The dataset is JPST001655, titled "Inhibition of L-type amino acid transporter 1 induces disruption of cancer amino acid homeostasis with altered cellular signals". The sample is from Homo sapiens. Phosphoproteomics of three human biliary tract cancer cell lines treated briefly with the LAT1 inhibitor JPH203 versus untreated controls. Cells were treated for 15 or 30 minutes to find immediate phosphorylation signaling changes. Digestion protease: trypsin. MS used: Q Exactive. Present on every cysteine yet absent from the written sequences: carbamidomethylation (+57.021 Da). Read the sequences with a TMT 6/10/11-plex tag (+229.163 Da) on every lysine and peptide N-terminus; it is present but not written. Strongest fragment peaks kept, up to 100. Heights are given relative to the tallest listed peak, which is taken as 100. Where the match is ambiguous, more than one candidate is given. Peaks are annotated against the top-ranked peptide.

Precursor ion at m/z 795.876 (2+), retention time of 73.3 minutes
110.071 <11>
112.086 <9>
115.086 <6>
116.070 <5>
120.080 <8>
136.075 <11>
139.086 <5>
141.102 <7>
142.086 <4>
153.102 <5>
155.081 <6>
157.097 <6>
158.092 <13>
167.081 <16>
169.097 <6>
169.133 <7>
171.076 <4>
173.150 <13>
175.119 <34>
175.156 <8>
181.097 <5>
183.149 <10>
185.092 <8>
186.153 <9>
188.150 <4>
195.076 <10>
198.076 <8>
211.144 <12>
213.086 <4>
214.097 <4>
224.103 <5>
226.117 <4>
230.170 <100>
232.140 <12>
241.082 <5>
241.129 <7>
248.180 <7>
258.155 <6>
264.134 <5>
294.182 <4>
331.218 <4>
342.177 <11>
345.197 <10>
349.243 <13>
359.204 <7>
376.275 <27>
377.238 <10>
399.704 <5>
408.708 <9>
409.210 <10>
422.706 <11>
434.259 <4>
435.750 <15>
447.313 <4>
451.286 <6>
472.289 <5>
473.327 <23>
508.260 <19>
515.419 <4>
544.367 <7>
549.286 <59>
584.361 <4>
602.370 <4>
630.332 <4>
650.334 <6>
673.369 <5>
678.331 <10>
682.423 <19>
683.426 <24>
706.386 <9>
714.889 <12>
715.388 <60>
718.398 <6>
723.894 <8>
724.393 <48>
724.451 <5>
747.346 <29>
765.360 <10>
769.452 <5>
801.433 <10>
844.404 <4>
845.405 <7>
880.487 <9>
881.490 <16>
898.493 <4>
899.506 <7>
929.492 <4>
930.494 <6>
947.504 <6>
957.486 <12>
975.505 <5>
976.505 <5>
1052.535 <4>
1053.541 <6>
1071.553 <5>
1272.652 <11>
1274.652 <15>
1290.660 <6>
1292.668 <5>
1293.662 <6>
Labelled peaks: y1 175.119 | b1 377.238 | b2 434.259 | b3 549.286 | b4 678.331 | y1-NH3 158.092 | y2-CH4SO 258.155 | y3-CH4SO 359.204 | y4-CH4SO 472.289 | y6-CH4SO 682.423 | b5-H3PO4 747.346 | b6-H3PO4 844.404 | b7-H3PO4 957.486 | a1 349.243 | a4 650.334 | Imm-R-NH3 112.086 | Imm-F 120.080 | intact tag 230.170
Shortlist: {"FGDES(+79.97)PLLTM(+15.99)R": "likely", "FGDESPLLT(+79.97)M(+15.99)R": "unlikely"}
Same sequence; the site is what is uncertain.
Source protein: BTB/POZ domain-containing protein 7 (BTBD7, Q9P203)
Protein's organism: Homo sapiens
Precursor neutral mass: 1589.737 Da